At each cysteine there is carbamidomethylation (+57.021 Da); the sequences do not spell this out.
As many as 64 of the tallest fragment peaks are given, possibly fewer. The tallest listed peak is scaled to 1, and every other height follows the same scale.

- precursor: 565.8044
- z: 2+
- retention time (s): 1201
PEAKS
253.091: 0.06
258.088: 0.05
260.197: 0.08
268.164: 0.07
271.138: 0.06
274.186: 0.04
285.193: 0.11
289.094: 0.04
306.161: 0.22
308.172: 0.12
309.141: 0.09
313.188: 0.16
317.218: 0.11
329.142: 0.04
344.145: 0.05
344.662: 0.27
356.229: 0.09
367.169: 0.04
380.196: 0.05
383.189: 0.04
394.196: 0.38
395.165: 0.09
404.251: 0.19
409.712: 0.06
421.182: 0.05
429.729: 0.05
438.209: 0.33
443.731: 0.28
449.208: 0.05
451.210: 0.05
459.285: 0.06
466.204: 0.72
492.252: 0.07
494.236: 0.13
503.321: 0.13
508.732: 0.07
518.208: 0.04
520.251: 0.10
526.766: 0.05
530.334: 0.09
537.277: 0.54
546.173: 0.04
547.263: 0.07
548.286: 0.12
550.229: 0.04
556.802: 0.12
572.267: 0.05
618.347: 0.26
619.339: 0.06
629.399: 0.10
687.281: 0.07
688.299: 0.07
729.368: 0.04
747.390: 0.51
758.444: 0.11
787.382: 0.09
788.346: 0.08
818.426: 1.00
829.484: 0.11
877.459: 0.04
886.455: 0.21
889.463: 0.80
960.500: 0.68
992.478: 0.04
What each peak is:
y2 +LK	260.20
y3 +G	317.22
y4 +S	404.25
y5 +V	503.32
y6 +D	618.35
y7 +E	747.39
y8 +A	818.43
y9 +A	889.46
y10 +A	960.50
b4	313.19
a4	285.19
precursor-H2O++	556.80
int EDV	344.15
Shortlist:
  GLAAAEDVSGLK (confidence 99%)
Elemental formula: C48H83N13O18 | Calculated monoisotopic mass: 1129.5979 Da | Precursor error: -3.2 ppm | Share of listed intensity explained: 42% | Protein: Radical SAM domain protein (MXAN_4600, Q1D3K5) | Position in protein: 211-222 | Neutral mass: 1129.594 Da

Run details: Taxonomy: Myxococcus xanthus DK 1622. Conditions of this sample: strain: DK1622 background; material: cells. The enzyme used for digestion was trypsin. The peptide ions were fragmented by HCD; the mass spectrometer was Orbitrap Exploris 480.